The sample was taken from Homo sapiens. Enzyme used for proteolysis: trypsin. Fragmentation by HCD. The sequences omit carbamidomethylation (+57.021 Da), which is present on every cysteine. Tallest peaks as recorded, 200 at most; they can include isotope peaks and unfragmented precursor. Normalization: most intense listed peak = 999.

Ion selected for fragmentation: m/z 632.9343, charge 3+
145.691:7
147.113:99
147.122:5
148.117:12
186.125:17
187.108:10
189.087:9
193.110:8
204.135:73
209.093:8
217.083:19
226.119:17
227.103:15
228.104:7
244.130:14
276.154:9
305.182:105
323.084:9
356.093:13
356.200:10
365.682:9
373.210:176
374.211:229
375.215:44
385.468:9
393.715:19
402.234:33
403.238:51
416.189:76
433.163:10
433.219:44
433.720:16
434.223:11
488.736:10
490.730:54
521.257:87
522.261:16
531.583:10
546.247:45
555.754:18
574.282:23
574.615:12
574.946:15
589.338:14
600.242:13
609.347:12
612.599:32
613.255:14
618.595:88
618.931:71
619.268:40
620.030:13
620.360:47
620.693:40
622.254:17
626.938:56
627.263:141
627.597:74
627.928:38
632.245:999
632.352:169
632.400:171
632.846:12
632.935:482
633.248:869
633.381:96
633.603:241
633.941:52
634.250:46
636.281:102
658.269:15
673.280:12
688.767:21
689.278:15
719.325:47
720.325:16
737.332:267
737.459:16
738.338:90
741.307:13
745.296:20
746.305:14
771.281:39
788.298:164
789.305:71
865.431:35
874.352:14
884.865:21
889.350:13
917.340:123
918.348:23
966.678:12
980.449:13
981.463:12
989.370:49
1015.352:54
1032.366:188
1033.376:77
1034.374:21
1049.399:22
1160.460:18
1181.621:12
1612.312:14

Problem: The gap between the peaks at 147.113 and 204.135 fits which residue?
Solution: Gap of 57.022 observed, consistent with residue mass 57.021 for glycine (G).

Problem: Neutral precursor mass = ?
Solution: Neutral mass: 1895.781 Da; formula: (m/z − 1.00728) × 3.

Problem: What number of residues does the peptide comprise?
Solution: The peptide has 16 residues.

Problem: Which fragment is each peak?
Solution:
  147.113 y1 +K
  204.135 y2 +G
  305.182 y3 +T
  521.257 y5 +SE
  636.281 y6 +D
  737.332 y7 +T
  865.431 y8 +K
  433.219 y8++
  980.449 y9 +D
  490.730 y9++
  741.307 y13++
  416.189 b3 +(+43.01)-SER
  673.280 b5 +PC
  788.298 b6 +D
  917.340 b7 +E
  1032.366 b8 +D
  1160.460 b9 +K
  688.767 b11++ +TD
  186.125 y2-H2O
  187.108 y2-NH3
  719.325 y7-H2O
  546.247 y10-H2O++
  771.281 b6-NH3
  1015.352 b8-NH3
  622.254 b10-H2O++
  889.350 a7
  626.938 parent-H2O+++
  627.263 parent-NH3+++
  632.935 parent+++
  189.087 internal TD-CO
  217.083 internal TD
  244.130 internal DK
  148.117 y1 M+1
  433.720 y8++ M+1
  434.223 y8++ M+2
  522.261 y5 M+1
  627.597 parent-NH3+++ M+1
  627.928 parent-NH3+++ M+2
  720.325 y7-H2O M+1
  738.338 y7 M+1
  789.305 b6 M+1
  918.348 b7 M+1
  1033.376 b8 M+1
  1034.374 b8 M+2

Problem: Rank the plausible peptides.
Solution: (+43.01)-SERPCDEDKTDSETGK
Reliability: 99%
Competing matches: none

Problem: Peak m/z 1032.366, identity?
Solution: m/z 1032.366 is due to b8, that is, the first 8 residues (SERPCDED), charge 1+.

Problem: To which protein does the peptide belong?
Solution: Zinc finger protein 280C (ZNF280C, Q8ND82), residues 274 to 289.

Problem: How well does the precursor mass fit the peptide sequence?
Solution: The calculated value is m/z 632.9340, and the resulting error is +0.4 ppm.